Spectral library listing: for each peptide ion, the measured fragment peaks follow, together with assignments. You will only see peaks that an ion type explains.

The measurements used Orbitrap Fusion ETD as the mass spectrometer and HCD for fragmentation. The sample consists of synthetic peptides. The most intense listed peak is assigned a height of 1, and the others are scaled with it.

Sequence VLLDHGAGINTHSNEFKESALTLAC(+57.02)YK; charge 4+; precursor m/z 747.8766
	110.07 (0.244) = immonium H
	120.08 (0.106) = immonium F
	129.10 (0.346) = y1-H2O+
	136.08 (0.145) = immonium Y
	185.16 (0.433) = a2+
	213.16 (0.363) = b2+
	310.18 (0.167) = y2+
	470.21 (0.210) = y3+
	541.24 (0.455) = y4+
	614.82 (0.097) = b12++
	633.31 (0.150) = y16+++
	649.33 (0.103) = b13-H2O++
	654.33 (0.406) = y5+
	655.00 (0.092) = b18+++
	658.34 (0.121) = b13++
	684.01 (0.097) = b19+++
	694.84 (0.158) = y25++++
	695.09 (0.115) = y25++++ M+1
	707.69 (0.134) = b20+++
	715.36 (0.110) = b14++
	715.87 (0.114) = y12++
	723.11 (0.134) = y26++++
	743.38 (0.321) = precursor-H2O++++
	743.62 (0.305) = precursor-NH3++++
	745.37 (0.111) = b21+++
	755.37 (1.000) = y6+
	763.41 (0.102) = b8+
	770.88 (0.092) = b15-H2O++
	779.88 (0.410) = b15++
	804.39 (0.156) = y22+++
	844.41 (0.111) = b16-H2O++
	850.08 (0.257) = y23+++
	853.42 (0.457) = b16++
	868.46 (0.416) = y7+
	876.50 (0.091) = b9+
	880.93 (0.220) = y15++
	888.42 (0.231) = y24+++
	917.47 (0.143) = b17++
	926.12 (0.350) = y25+++
	939.51 (0.195) = y8+
	949.45 (0.115) = y16++
	981.98 (0.084) = b18++
	990.53 (0.119) = b10+
	1026.53 (0.438) = y9+
	1057.01 (0.091) = y18++
	1155.57 (0.253) = y10+
Certainty: confident

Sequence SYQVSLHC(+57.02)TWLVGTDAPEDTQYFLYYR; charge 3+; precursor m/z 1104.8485
	175.12 (0.052) = y1+
	338.18 (0.210) = y2+
	501.25 (0.210) = y3+
	614.33 (0.062) = y4+
	631.79 (0.157) = b10++
	688.33 (0.444) = b11++
	737.86 (0.330) = b12++
	747.85 (1.000) = y11++
	761.40 (0.182) = y5+
	766.38 (0.135) = b13++
	783.37 (0.228) = y12++
	816.91 (0.064) = b14++
	865.40 (0.055) = b15-H2O++
	874.42 (0.182) = b15++
	891.41 (0.067) = y14++
	900.92 (0.235) = b16-H2O++
	909.92 (0.375) = b16++
	910.43 (0.181) = b16++ M+1
	919.92 (0.249) = y15++
	924.46 (0.069) = y6+
	969.46 (0.079) = y16++
	1025.98 (0.067) = y17++
	1052.51 (0.093) = y7+
	1076.47 (0.055) = b9+
	1098.86 (0.707) = precursor-H2O+++
	1099.16 (0.565) = precursor-NH3+++
	1153.56 (0.076) = y8+
	1262.56 (0.099) = b10+
	1267.58 (0.079) = b22-H2O++
	1268.58 (0.151) = y9+
	1276.57 (0.083) = b22++
	1350.11 (0.078) = b23++
	1375.64 (0.235) = b11+
	1397.63 (0.076) = y10+
	1406.68 (0.171) = b24++
	1474.70 (0.327) = b12+
	1494.69 (0.876) = y11+
	1495.67 (0.342) = y11+ M+1
	1680.80 (0.081) = y13+
	1818.87 (0.227) = b16+
	1838.86 (0.070) = y15+
Certainty: confident

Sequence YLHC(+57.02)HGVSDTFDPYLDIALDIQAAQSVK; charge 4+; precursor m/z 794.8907
	120.08 (0.137) = immonium F
	136.08 (0.109) = immonium Y
	147.11 (0.101) = y1+
	461.27 (0.090) = y4+
	532.31 (0.144) = y5+
	603.35 (0.233) = y6+
	640.95 (0.105) = b16+++
	678.64 (0.101) = b17+++
	702.32 (0.091) = b18+++
	716.80 (0.325) = b12++
	731.40 (0.395) = y7+
	732.39 (0.089) = y7+ M+1
	765.32 (0.121) = b13++
	790.39 (0.317) = precursor-H2O++++
	790.64 (0.360) = precursor-NH3++++
	846.86 (0.260) = b14++
	847.37 (0.331) = b14++ M+1
	903.41 (0.259) = b15++
	903.90 (0.115) = b15++ M+1
	959.51 (0.430) = y9+
	960.92 (1.000) = b16++
	1017.46 (0.261) = b17++
	1052.97 (0.601) = b18++
	1072.58 (0.235) = y10+
	1109.51 (0.120) = b19++
	1167.04 (0.355) = b20++
	1167.53 (0.561) = b20++ M+1
	1432.59 (0.115) = b12+
Certainty: confident